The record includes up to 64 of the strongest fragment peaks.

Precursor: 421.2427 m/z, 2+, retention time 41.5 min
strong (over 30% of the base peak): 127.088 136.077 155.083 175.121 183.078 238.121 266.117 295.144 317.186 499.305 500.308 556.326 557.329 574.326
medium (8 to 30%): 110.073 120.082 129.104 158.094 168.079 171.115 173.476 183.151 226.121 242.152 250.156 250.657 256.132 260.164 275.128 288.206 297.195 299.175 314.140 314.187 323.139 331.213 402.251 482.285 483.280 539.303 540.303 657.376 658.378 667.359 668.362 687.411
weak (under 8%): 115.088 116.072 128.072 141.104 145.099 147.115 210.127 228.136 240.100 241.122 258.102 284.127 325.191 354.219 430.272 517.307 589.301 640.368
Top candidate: GPIGSIGP[Oxidation]K (probable, 90%)
Molecular formula: C37H64N10O12 | Theoretical neutral mass: 840.4705 Da | Precursor mass error: +0.4 ppm | Explained intensity: 24% | Observed mass: 840.471 Da
Labelled peaks:
127.09 a2
129.10 y1-H2O
147.12 y1
155.08 b2
242.15 y2-H2O
250.16 b3-H2O
260.16 y2
297.20 a4
299.18 y3-H2O
317.19 y3
325.19 b4
430.27 y4
517.31 y5
574.33 y6
687.41 y7

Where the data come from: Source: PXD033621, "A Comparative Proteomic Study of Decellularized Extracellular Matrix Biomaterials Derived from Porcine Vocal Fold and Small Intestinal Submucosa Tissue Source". This sample is of Sus scrofa origin. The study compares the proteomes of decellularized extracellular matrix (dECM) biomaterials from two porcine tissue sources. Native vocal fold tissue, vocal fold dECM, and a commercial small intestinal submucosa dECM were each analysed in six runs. Sample details: material: small intestinal submucosa; treatment: decellularized (commercial). Digestion: trypsin. Spectrometer: Orbitrap Fusion.